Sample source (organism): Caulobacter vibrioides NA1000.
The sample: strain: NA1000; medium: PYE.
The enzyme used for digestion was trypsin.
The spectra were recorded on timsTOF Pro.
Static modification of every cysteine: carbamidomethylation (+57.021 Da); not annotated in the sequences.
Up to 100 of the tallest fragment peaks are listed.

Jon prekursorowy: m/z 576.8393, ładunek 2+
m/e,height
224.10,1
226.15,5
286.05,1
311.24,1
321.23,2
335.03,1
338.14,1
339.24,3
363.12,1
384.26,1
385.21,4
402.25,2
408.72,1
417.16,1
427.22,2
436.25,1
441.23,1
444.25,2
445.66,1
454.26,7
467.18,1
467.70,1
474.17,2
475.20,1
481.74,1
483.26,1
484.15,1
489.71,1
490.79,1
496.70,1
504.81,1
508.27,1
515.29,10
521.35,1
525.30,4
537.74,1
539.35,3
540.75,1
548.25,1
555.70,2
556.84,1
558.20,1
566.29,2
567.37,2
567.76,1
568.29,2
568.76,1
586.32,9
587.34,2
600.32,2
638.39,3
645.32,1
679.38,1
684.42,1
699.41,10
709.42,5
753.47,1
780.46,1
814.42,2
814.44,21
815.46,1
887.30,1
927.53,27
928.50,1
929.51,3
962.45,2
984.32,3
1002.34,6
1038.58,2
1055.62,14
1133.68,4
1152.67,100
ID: PKIDLAAAPTR
Match probability: 99%
Close rivals: none in contention
Formula: C51H89N15O15 | Calculated mass: 1151.6663 Da | Explained intensity: 71% | Cleavages seen: 8 of 10 | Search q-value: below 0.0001
Peak assignments:
444.25	y4
515.29	y5
586.32	y6
699.41	y7
814.44	y8
927.53	y9
1055.62	y10
226.15	b2
339.24	b3
454.26	b4
638.39	b6
709.42	b7
780.46	b8
1038.58	y10-NH3
321.23	b3-H2O
436.25	b4-H2O
311.24	a3
1152.67	precursor